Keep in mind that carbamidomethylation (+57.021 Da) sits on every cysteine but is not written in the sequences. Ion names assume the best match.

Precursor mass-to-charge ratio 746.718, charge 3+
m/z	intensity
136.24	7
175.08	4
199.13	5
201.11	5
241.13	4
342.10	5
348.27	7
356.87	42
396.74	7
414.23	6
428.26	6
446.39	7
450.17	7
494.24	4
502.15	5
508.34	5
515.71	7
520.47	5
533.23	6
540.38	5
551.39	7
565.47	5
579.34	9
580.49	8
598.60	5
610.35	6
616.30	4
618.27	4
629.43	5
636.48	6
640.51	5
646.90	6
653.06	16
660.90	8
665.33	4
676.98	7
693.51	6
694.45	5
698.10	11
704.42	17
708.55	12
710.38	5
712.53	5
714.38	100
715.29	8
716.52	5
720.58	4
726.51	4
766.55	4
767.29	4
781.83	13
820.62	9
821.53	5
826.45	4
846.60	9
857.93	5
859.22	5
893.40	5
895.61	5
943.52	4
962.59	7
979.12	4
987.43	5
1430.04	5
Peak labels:
  714.38 parent-H3PO4³⁺
  356.87 y(6)-H3PO4²⁺
  781.83 y(14)-H3PO4²⁺
  820.62 b(8)
  579.34 b(6)
  660.90 y(12)-H3PO4²⁺
  450.17 b(5)
  428.26 y(4)-H3PO4
  414.23 y(7)-H3PO4²⁺
  821.53 b(8) 13C
  712.53 y(6)-H3PO4
  342.10 y(2)
  520.47 y(9)-H3PO4²⁺
  665.33 y(5)-NH3
  175.08 y(1)
Call: LAAGHELQPLAIVDQRPSS[+79.9663]R
Estimated confidence: 65%
Competing matches: LAAGHELQPLAIVDQRPS[+79.9663]SR (prob. 30%)
Source protein: Gap junction alpha-1 protein (GJA1, P17302)
Protein positions: 347-366
Taxon: Homo sapiens
Precursor neutral mass: 2237.132 Da

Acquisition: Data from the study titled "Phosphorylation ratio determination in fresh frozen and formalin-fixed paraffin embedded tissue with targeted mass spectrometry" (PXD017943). Organism(s): Homo sapiens. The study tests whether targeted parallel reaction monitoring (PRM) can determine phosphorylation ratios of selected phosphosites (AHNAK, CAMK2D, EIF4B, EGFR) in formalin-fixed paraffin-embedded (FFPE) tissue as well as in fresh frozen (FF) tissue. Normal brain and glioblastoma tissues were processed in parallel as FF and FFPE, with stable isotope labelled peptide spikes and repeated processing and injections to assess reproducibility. Tissue sections lysed in Rapigest (FFPE after xylene/ethanol deparaffinisation, 90°C), reduced, alkylated, trypsin digested, spiked with SIL peptides, C18 desalted and Fe-NTA enriched on AssayMAP Bravo; PRM on Orbitrap Fusion Lumos. Experimental condition: material: fresh frozen brain tissue; clinical group: glioblastoma multiforme. The experiment used Orbitrap Fusion Lumos as its mass spectrometer. The fragment scans are low resolution (about ±0.5 m/z).